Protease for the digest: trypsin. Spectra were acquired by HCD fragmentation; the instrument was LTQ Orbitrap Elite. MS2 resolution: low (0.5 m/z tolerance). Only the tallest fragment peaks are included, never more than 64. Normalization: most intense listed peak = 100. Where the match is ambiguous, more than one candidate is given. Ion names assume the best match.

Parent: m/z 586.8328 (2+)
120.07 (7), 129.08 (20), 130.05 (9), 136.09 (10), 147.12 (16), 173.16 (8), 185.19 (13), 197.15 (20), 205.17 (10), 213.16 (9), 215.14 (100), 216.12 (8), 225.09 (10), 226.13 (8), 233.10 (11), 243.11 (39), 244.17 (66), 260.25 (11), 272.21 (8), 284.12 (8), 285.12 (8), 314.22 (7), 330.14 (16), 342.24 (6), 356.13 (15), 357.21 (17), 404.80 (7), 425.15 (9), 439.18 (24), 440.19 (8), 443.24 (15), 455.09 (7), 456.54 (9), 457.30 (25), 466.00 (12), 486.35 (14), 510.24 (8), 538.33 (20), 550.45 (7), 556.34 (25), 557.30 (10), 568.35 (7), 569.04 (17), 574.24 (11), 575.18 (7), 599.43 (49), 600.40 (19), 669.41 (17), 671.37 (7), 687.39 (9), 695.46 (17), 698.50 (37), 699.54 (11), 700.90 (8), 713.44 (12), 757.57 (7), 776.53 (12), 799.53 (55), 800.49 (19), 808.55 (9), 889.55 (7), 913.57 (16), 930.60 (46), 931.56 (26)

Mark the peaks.
| m/z | ion |
|---|---|
| 129.08 | y1-H2O |
| 147.12 | y1 |
| 215.14 | a2 |
| 225.09 | b2-H2O |
| 243.11 | b2 |
| 244.17 | y2 |
| 356.13 | b3-H2O |
| 357.21 | y3 |
| 466.00 | y8++ |
| 486.35 | y4 |
| 556.34 | b5-H2O |
| 557.30 | b5-H2O M+1 |
| 574.24 | b5 |
| 599.43 | y5 |
| 600.40 | y5 M+1 |
| 669.41 | b6-H2O |
| 687.39 | b6 |
| 698.50 | y6 |
| 699.54 | y6 M+1 |
| 799.53 | y7 |
| 800.49 | y7 M+1 |
| 913.57 | y8-NH3 |
| 930.60 | y8 |
| 931.56 | y8 M+1 |

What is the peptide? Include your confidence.
EIMTVLEIPK
Confidence in the match: 0.99

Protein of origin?
Nitroreductase (Ccel_1055, B8I9F5, Ruminiclostridium cellulolyticum), residues 153 to 162.

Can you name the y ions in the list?
y1, y2, y3, y4, y5, y6, y7 and y8.